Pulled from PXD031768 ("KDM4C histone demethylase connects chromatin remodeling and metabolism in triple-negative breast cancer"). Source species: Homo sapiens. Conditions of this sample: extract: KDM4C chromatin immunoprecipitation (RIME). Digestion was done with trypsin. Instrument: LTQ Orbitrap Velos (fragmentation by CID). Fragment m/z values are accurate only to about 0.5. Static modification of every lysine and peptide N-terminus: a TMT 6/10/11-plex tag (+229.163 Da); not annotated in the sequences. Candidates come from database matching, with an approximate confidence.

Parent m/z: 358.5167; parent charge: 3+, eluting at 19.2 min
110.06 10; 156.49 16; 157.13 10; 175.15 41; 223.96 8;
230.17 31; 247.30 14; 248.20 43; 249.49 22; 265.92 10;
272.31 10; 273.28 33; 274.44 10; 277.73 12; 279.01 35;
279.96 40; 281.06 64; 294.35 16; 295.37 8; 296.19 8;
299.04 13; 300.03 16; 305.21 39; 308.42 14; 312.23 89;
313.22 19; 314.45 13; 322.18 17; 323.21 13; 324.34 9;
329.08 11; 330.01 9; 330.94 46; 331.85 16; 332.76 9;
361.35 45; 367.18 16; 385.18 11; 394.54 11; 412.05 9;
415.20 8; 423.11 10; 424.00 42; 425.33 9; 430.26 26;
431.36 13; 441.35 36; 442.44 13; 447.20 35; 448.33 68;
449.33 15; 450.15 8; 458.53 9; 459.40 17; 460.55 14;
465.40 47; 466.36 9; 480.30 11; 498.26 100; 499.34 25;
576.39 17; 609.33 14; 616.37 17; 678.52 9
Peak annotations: 175.15 [y1], 312.23 [y2], 441.35 [y3], 498.26 [y4], 361.35 [b1], 448.33 [b2], 576.39 [b3], 110.06 [H immonium], 442.44 [y3 M+1], 449.33 [b2 M+1], 499.34 [y4 M+1]
Proposed peptide: MSQGEHR
Chance of being right: 99%
Next best: nothing close
Monoisotopic mass: 1072.5287 Da
Mass error: -0.4 ppm
Cleavages seen: 6 of 6
From protein: Protein ELYS (AHCTF1, Q8WYP5)
Species: Homo sapiens
Cleavage: one end was not made by the enzyme